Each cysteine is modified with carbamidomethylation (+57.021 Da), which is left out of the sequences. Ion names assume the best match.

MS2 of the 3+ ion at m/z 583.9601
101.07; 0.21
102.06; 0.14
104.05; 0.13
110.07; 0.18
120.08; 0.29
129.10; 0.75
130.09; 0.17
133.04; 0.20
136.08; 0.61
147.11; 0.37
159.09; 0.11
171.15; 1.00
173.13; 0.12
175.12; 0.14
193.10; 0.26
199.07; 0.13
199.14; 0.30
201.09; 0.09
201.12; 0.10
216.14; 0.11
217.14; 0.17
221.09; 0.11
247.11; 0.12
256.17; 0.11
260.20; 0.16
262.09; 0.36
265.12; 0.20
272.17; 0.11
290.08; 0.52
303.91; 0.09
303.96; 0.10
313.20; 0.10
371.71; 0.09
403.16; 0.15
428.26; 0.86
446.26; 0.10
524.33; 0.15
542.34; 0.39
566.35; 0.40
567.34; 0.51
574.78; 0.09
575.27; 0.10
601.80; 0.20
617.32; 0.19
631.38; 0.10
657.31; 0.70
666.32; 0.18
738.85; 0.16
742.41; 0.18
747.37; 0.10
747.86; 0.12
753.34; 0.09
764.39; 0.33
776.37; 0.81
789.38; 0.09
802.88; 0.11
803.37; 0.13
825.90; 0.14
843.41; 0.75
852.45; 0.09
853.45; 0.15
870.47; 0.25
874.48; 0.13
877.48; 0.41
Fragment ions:
  175.12 y1 +R
  843.41 y6
  601.80 y10^2+
  666.32 y11^2+ +E
  776.37 y13^2+ +GY
  825.90 y14^2+ +V
  199.14 b2 +VV
  256.17 b3 +G
  657.31 y11-H2O^2+
  738.85 y12-H2O^2+
  171.15 a2
  102.06 imm(E)
  120.08 imm(F)
  136.08 imm(Y)
Likeliest peptide: VVGYEGSSKPFFYNR, probability 0.99
Modified residues: none
Mass error: +3.6 ppm
Explained intensity: 35%
Taxon: Mus musculus
Residues the ladder does not order: G6-K9, P10-N14
Probable co-eluting peptide: CELFDQNLK/2 at m/z 583.78, with y1 147.11, y2 260.20, b2 290.08, b3 403.16, y5 617.32, y6 764.39, y7 877.48

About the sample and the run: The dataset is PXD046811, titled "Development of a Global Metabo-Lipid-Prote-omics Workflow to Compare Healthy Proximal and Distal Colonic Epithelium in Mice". Organism: Mus musculus. MTBE/MeOH/NH4Cl extraction; protein pellet lysed in urea, reduced, alkylated, trypsin digested, C18 desalted; nanoLC Q Exactive HF-X, DDA, positive mode. The sample: genotype: wild type; health: healthy. The peptides come from proteins digested with trypsin. These are HCD spectra acquired on Q Exactive HF-X.